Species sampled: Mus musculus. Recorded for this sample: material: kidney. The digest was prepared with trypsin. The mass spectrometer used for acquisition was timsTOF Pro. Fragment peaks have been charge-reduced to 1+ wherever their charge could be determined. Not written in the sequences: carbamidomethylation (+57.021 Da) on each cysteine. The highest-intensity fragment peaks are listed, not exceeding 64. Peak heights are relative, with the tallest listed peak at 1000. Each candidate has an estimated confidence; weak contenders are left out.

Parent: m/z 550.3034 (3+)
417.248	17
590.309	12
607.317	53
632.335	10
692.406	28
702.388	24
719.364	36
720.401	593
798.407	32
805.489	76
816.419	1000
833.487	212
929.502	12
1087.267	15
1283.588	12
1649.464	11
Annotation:
  632.335 y4+
  719.364 y5+ +S
  816.419 y6+ +P
  929.502 y7+ +I
  607.317 b5+
  720.401 b6+ +L
  833.487 b7+ +I
  417.248 b7++
  798.407 y6-H2O+
  702.388 b6-H2O+
  692.406 a6+
  805.489 a7+
Proposed sequence: ELHINLIPSK[+86.0368]QDR, 40%